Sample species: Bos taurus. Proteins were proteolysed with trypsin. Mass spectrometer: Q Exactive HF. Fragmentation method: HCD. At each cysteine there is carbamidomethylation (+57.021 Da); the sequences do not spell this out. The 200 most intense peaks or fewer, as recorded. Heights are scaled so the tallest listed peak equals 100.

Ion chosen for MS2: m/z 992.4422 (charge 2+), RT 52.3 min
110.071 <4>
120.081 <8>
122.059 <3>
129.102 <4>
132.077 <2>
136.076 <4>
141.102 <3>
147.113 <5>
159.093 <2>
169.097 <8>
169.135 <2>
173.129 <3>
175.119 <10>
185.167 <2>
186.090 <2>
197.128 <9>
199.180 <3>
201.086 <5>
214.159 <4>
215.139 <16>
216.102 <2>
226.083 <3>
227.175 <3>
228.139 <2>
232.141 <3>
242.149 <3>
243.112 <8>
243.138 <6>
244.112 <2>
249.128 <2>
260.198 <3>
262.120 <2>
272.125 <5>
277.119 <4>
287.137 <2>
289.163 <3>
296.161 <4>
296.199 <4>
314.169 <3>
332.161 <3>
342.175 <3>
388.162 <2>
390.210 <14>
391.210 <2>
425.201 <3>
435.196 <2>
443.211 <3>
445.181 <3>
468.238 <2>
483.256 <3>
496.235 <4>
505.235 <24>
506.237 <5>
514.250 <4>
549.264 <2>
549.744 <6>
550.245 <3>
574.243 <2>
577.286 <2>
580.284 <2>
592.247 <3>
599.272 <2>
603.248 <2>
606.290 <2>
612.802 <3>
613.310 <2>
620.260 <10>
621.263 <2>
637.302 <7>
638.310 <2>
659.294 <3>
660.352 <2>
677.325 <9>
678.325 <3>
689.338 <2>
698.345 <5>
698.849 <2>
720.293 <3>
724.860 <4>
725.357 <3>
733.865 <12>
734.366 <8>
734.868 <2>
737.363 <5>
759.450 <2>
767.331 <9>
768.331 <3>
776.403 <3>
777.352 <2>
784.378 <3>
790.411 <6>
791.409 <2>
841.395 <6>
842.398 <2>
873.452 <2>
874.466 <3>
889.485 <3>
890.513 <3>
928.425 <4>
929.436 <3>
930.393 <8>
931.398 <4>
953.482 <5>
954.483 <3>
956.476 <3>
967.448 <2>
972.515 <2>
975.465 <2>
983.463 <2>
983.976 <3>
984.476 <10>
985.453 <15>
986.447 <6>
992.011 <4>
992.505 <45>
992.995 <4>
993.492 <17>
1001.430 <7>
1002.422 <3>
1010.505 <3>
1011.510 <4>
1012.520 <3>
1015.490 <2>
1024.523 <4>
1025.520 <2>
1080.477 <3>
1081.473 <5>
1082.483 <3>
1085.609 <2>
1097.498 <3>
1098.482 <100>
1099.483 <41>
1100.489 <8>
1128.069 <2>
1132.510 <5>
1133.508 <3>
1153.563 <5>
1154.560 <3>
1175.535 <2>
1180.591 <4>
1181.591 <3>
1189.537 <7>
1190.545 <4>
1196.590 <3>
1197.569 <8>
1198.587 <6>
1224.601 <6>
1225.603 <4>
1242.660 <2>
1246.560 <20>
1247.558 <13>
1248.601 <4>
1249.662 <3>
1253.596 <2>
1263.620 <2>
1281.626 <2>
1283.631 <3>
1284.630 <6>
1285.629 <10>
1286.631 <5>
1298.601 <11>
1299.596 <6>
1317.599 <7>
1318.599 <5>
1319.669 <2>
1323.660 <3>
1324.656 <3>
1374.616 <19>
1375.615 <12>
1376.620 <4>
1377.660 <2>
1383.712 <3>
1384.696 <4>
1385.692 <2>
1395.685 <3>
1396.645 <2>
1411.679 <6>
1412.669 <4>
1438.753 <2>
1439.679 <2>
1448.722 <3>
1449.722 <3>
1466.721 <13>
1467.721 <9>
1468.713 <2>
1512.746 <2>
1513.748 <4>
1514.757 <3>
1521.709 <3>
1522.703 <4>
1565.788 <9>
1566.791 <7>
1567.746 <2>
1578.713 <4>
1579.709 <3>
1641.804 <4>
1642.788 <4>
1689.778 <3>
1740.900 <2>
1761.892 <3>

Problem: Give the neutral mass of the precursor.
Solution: That works out to 1982.870 Da: (m/z − 1.00728) × 2.

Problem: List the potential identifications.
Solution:
* GGFGSGFGAGGFGSGFGGSFGGR: 99%

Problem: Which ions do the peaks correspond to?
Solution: y14 at 1246.560, y16 at 1374.616, y11 at 985.453, y14 isotope at 1247.558, y16 isotope at 1375.615, y1 at 175.119, Imm-F at 120.081, y13 at 1189.537, y15 at 1317.599, y7 at 637.302, y9 at 841.395, y15 isotope at 1318.599, y12 at 1132.510, y18 at 1578.713, y13 isotope at 1190.545, y10 at 928.425, y17 isotope at 1522.703, y16 2nd isotope at 1376.620, y17 at 1521.709, b7-H2O at 592.247, y2 at 232.141, y18 isotope at 1579.709, y12 isotope at 1133.508, y10 isotope at 929.436, y8 at 784.378, y15++ at 659.294, y3 at 289.163, b6-H2O at 445.181, b3 at 262.120, y9 isotope at 842.398, b5-H2O at 388.162, y6 at 580.284, y7 isotope at 638.310, y11-H2O at 967.448

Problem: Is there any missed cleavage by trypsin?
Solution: Count: 0.